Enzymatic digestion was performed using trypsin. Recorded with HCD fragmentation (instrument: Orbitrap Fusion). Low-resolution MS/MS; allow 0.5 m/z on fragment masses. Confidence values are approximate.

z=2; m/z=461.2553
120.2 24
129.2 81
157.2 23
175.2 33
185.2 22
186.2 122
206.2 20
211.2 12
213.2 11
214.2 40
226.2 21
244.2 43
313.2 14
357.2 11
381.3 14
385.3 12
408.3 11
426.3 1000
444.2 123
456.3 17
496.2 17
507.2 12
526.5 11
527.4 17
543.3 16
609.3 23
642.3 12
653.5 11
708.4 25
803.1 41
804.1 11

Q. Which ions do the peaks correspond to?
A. 609.3 (y5), 708.4 (y6 +V), 214.2 (b2 +NV), 426.3 (b4 +VL), 186.2 (a2), 120.2 (imm(F))

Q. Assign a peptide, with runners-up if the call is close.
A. NVVLDKSF
Probability: 95%

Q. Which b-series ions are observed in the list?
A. b2 and b4.

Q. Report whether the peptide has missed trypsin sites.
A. Number missed: 1, directly after K6.

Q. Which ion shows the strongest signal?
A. That peak, m/z 426.3, is b4: the first 4 residues (NVVL), charge 1+.